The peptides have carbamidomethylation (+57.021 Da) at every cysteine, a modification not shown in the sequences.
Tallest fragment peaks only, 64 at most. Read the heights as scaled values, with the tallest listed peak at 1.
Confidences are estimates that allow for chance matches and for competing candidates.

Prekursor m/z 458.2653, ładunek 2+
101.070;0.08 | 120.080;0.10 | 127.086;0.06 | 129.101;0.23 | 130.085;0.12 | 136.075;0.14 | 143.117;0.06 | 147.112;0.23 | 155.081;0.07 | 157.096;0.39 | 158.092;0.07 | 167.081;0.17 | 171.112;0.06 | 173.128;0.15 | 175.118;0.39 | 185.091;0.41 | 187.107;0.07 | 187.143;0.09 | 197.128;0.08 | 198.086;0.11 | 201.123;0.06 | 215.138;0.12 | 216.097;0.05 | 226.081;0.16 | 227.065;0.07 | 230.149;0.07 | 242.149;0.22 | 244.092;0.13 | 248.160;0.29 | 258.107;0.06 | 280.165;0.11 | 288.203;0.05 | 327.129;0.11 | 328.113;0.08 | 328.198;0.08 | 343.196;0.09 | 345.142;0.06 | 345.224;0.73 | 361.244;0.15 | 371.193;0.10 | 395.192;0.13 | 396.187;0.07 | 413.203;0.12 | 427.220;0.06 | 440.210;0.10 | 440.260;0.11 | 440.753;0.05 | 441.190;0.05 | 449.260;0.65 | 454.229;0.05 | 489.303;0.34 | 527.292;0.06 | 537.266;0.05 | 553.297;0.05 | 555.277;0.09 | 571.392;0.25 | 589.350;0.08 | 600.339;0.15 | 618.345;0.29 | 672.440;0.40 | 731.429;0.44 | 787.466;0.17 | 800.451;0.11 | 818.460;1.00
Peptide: QDTLIGLR (near certain)
PTMs: none | Elemental formula: C39H70N12O13 | Error: -2.7 ppm | Bonds covered: 6 of 7 | From protein: RUN and FYVE domain-containing protein 2 (RUFY2, Q8WXA3) | Organism: Homo sapiens | Observed mass: 914.516 Da | Order not shown by the fragments: none
Matched peaks: y(1) 175.12; y(2) 288.20; y(3) 345.22; y(5) 571.39; y(6) 672.44; y(7) 787.47; b(2) 244.09; b(3) 345.14; y(1)-NH3 158.09; y(3)-NH3 328.20; b(2)-H2O 226.08; b(2)-NH3 227.07; b(3)-H2O 327.13; b(3)-NH3 328.11; b(4)-H2O 440.21; b(5)-H2O 553.30; a(1) 101.07; a(2) 216.10; parent-H2O++ 449.26

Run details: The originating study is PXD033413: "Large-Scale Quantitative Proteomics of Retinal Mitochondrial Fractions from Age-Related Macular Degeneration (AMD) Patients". Species sampled: Homo sapiens. Sample details: material: retinal pigment epithelium, organelle-enriched fraction; clinical group: early AMD (Minnesota Grading System stage 2). Proteolysis: trypsin. The data come from Orbitrap Fusion Lumos.